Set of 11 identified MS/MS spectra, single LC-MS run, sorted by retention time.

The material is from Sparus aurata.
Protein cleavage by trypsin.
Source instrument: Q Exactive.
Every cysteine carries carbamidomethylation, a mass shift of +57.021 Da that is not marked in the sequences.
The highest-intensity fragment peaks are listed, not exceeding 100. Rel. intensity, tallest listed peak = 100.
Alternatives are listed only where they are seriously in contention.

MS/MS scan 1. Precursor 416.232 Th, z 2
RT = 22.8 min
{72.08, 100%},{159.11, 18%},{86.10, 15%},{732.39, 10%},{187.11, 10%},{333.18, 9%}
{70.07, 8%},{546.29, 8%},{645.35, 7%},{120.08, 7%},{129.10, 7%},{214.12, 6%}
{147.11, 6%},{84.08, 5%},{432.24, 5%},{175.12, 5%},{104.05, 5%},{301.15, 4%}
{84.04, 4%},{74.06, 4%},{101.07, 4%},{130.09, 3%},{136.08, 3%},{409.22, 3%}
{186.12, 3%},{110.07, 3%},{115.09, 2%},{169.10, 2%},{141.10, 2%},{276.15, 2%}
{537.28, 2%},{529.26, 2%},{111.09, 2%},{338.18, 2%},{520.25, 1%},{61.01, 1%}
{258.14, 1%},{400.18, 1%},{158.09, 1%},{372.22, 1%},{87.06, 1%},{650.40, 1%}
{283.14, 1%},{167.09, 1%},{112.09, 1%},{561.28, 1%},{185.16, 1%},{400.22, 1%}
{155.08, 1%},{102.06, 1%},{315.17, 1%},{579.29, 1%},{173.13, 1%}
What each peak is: y1+ +K 147.11, y2+ +E 276.15, y3+ +G 333.18, y4+ +V 432.24, y5+ +N 546.29, y6+ +V 645.35, y7+ +S 732.39, b2+ +VS 187.11, b4+ +VN 400.22, y1-H2O+ 129.10, y1-NH3+ 130.09, y2-H2O+ 258.14, y3-H2O+ 315.17, y5-NH3+ 529.26, b2-H2O+ 169.10, a2+ 159.11, a4+ 372.22, int VN-CO 186.12, int VN 214.12, int SVN-H2O 283.14, int SVN 301.15, int NVGE 400.18, Imm-V 72.08, Imm-E-H2O 84.04, Imm-K-NH3 84.08, Imm-N 87.06, Imm-E 102.06
What it could be:
1) VSVNVGEK - near certain, 99%
Modifications: none
Molecular formula: C35H62N10O13
Stretches of unproven order: none

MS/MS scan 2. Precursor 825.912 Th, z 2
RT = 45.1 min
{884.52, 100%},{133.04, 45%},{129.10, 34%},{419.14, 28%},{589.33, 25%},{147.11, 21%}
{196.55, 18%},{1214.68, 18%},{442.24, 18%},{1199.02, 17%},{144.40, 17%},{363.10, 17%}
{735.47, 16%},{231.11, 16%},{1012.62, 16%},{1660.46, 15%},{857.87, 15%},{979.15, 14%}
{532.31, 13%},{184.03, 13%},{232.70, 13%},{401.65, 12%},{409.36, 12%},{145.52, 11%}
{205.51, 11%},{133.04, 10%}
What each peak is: y1+ +K 147.11, y5+ 532.31, y6+ +G 589.33, y9+ +PVV 884.52, y10+ +K 1012.62, y12+ +SD 1214.68, y1-H2O+ 129.10, b3-H2O+ 419.14, int CSD 363.10, Imm-C(cam) 133.04
What it could be:
1) EFCSDKPVVGSLNAK - very likely, 90%
Modifications: only the fixed ones
Molecular formula: C71H115N19O24S
Stretches of unproven order: E1-C3, S4-D5, P7-V9, S11-A14

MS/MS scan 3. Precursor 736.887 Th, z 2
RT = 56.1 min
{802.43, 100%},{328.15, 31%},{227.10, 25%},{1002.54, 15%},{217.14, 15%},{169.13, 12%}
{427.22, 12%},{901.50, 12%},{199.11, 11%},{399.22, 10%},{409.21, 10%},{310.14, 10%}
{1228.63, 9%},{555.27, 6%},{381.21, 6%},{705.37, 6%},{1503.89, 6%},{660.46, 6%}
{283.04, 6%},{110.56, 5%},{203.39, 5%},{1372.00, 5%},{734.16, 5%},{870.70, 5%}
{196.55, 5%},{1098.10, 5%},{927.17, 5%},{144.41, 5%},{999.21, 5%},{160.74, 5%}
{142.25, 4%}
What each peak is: y7+ 705.37, y8+ +P 802.43, y9+ +V 901.50, y10+ +T 1002.54, y12+ +PE 1228.63, a2+ 217.14, int PE-CO 199.11, int PE 227.10, int PET-H2O 310.14, int PET 328.15, int PETV 427.22, int PAGTVE 555.27
What it could be:
1) LMPETVPAGTVETK - very likely, 90%
Modifications: none
Molecular formula: C64H109N15O22S
Protein match: Mitochondrial glutamate carrier 1 (slc25a22a, A0A671WQK7)
Stretches of unproven order: L1-M2, P3-E4, A8-K14

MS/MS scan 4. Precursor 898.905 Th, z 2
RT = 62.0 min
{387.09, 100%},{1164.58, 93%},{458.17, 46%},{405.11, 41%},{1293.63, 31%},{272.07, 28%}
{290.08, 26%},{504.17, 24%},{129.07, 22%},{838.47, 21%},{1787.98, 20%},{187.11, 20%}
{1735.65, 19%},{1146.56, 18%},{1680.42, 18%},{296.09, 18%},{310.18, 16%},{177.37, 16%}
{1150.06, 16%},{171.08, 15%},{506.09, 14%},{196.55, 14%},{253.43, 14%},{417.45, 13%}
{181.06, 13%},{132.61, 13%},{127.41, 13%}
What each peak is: y2+ +YK 310.18, y7+ 838.47, y10+ +PND 1164.58, y11+ +E 1293.63, b2+ +EC 290.08, b3+ +D 405.11, b4+ +V 504.17, b2-H2O+ 272.07, b3-H2O+ 387.09
What it could be:
1) ECDVEPNDTVNTIYK - very likely, 90%
Modifications: only the fixed ones
Molecular formula: C75H117N19O30S
Protein match: Aldehyde dehydrogenase 1 family member L1 (ALDH1L1, A0A671UEE5)
Stretches of unproven order: E1-C2, P6-D8, T9-I13, Y14-K15

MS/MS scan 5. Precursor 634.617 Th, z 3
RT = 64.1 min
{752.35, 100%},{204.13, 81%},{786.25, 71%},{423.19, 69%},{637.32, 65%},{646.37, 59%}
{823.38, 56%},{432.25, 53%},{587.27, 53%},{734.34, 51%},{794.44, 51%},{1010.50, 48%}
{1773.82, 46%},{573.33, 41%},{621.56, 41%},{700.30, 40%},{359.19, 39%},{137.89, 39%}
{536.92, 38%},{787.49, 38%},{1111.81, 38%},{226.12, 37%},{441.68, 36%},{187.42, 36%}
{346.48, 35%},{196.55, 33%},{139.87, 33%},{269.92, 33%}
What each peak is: y3+ +M[Oxidation]EK 423.19, y5+ +TL 637.32, y6+ +D 752.35, y7+ +A 823.38, b5+ 587.27, b6+ +F 734.34, y3-CH4SO+ 359.19, b2-H2O+ 226.12
What it could be:
1) DKVDEFSGSNADTLM[Oxidation]EK - very likely, 90%
Modifications: oxidation on M15
Molecular formula: C78H124N20O33S
Protein match: Thioredoxin (txnb, A0A671UH17)
Stretches of unproven order: D1-E5, S7-N10, T13-L14, M15-K17

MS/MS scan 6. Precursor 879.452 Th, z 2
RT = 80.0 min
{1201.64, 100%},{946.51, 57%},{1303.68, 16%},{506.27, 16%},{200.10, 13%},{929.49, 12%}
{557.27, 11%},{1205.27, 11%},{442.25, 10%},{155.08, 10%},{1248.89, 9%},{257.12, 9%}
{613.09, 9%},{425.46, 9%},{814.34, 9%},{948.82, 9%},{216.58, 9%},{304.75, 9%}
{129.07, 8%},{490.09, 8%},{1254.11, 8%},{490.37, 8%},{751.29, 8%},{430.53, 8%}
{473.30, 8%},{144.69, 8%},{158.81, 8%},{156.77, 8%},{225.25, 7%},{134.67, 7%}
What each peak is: y4+ 506.27, y8+ 946.51, y11+ +PSA 1201.64, b2+ +AG 129.07, b3+ +A 200.10, b6+ +QQT 557.27, y8-NH3+ 929.49, int QQ 257.12
What it could be:
1) AGAQQTPSAPPVFPYAR - very likely, 90%
Modifications: none
Molecular formula: C80H120N22O23
Protein match: Hyaluronidase (HYAL1, A0A671WAY3)
Stretches of unproven order: A1-G2, Q4-T6, P7-A9, P10-F13, P14-R17

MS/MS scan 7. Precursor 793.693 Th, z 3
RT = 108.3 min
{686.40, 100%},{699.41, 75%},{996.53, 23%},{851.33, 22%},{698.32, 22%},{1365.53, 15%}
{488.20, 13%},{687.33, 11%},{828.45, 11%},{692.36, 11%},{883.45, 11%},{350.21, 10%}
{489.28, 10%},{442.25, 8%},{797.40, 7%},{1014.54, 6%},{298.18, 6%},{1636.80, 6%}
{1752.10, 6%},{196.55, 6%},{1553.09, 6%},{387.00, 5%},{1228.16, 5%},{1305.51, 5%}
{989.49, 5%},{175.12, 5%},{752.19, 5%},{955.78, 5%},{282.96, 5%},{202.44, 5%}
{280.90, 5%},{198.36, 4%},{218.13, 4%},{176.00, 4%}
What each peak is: y1+ +R 175.12, y4+ +SNL 489.28, y6+ +PL 699.41, y6++ 350.21, y7+ +E 828.45, y8+ +W 1014.54, b6+ 851.33, b12+ 1365.53, y8-H2O+ 996.53, int PLS 298.18
What it could be:
1) WYDRDDPSGTGDWEPLSNLR - very likely, 90%
Modifications: none
Molecular formula: C104H147N29O36
Stretches of unproven order: W1-D6, P7-D12, P15-L16, S17-L19

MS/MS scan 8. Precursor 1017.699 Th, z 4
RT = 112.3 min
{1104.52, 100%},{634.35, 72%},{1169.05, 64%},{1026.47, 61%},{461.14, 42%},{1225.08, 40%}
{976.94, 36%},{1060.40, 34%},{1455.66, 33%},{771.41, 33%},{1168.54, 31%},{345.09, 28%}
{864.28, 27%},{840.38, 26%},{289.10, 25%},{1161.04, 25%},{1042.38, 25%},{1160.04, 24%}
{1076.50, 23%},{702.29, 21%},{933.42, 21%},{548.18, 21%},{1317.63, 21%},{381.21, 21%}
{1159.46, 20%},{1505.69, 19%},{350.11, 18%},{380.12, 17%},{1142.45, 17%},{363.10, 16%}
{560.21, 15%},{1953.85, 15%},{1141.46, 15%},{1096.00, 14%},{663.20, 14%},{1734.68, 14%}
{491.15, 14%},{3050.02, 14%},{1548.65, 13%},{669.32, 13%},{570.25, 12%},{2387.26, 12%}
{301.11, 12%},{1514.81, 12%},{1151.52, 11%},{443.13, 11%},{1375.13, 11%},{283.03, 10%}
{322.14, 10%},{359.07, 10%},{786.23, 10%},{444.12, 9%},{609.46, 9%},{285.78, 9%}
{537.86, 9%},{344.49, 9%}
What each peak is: y3+ +YAK 381.21, y6+ +PGV 634.35, y7+ +H 771.41, y15++ 840.38, y16++ +W 933.42, y17++ +S 976.94, y18++ +V 1026.47, y20++ +GV 1104.52, y21++ +Q 1168.54, y22++ +L 1225.08, y25++ +NGE 1375.13, b3+ +DSC 363.10, b4+ +Q 491.15, b5+ +G 548.18, b6+ +D 663.20, b9+ +SGG 864.28, b11+ +PV 1060.40, b12+ +V 1159.46, y20-NH3++ 1096.00, y21-NH3++ 1160.04, b3-H2O+ 345.09, b11-H2O+ 1042.38, b12-H2O+ 1141.46, b12-NH3+ 1142.45, int CQ 289.10, int QGD 301.11, int CQGD 461.14, y21++ isotope 1169.05
What it could be:
1) DSCQGDSGGPVVCNGELQGVVSWGYGCAERDHPGVYAK - very likely, 90%
Modifications: only the fixed ones
Molecular formula: C170H255N51O60S3
Stretches of unproven order: D1-C3, S7-G9, P10-V11, N14-E16, G19-V20, G24-D31, P33-V35, Y36-K38

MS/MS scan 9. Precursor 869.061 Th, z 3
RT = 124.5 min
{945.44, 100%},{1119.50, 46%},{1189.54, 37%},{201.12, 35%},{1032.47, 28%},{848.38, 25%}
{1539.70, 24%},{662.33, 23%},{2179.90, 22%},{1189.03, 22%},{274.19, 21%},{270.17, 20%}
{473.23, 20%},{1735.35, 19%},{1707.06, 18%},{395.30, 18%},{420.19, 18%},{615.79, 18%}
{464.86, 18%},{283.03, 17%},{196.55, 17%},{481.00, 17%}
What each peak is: y5+ 662.33, y7+ +GE 848.38, y8+ +P 945.44, y8++ 473.23, y9+ +S 1032.47, y10+ +S 1119.50, y13+ +FCL 1539.70, y21++ 1189.03, a2+ 201.12, y21++ isotope 1189.54
What it could be:
1) EVPGLGFDHNFCLSSPGEAWTER - very likely, 90%
Modifications: only the fixed ones
Molecular formula: C115H165N31O37S
Protein match: Aldose 1-epimerase (GALM, A0A671WL13)
Stretches of unproven order: E1-V2, P3-N10, F11-L13, G17-E18, A19-R23

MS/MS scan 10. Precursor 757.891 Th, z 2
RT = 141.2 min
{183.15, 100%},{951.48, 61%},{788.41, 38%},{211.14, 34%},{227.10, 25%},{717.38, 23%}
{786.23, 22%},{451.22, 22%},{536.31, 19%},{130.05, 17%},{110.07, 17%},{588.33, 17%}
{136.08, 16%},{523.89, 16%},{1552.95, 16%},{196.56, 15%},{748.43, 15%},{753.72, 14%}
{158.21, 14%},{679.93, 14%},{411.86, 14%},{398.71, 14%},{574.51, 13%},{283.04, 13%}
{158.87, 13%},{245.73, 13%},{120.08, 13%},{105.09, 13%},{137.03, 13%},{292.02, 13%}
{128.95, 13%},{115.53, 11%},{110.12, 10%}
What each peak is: y6+ 588.33, y7+ +E 717.38, y8+ +A 788.41, y9+ +Y 951.48, b4+ 451.22, Imm-Y 136.08
What it could be:
1) [Gln->pyro-Glu]-QLEPIYAEAAGELK - very likely, 90%
Modifications: cyclisation to pyroglutamate on the N-terminus
Molecular formula: C69H107N15O23
Protein match: Protein disulfide-isomerase (LOC115582785, A0A671XCS0)
Stretches of unproven order: Q1-P4, A9-K14

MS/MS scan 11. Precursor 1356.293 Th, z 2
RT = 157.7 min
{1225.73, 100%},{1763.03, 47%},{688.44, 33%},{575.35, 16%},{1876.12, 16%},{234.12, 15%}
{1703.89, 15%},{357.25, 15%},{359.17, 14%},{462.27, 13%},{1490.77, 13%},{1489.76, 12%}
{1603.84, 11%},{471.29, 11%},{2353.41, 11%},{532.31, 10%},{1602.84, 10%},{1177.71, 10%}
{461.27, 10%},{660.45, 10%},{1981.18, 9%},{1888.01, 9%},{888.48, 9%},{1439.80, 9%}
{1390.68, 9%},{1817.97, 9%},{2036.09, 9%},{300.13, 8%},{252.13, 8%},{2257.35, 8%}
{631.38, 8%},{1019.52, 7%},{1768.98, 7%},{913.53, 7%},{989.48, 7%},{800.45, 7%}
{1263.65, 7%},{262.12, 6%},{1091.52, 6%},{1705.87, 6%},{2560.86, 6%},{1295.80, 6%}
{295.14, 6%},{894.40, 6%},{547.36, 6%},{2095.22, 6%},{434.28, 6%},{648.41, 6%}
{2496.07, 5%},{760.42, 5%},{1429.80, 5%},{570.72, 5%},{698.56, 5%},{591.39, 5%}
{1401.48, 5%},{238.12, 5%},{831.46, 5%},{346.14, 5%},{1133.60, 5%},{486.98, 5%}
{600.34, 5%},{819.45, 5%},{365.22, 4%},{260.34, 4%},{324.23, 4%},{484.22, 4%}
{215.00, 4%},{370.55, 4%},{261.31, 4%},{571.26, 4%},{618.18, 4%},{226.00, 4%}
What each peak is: y3+ +PLK 357.25, y4+ +N 471.29, y5+ +E 600.34, y7+ +SL 800.45, y8+ +L 913.53, y13+ 1439.80, y16+ +PIL 1763.03, y17+ +L 1876.12, y22+ 2353.41, y23++ +P 1225.73, b2+ +NF 262.12, b3+ +P 359.17, b8-NH3+ 819.45, b20-NH3+ 2095.22, a2+ 234.12, int PPG 252.13, int PII 324.23, int PGPI 365.22, int PPGPI 462.27, int PPGPII 575.35, int PGPIIL 591.39
What it could be:
1) NFPPGPIILPILGNILELSLENPLK - very likely, 90%
Modifications: none
Molecular formula: C129H211N29O34
Protein match: Cytochrome P450 2F2-like (LOC115585903, A0A671VJE1)
Stretches of unproven order: N1-F2, P4-I8, P10-L12, G13-E17, S19-L20, P23-K25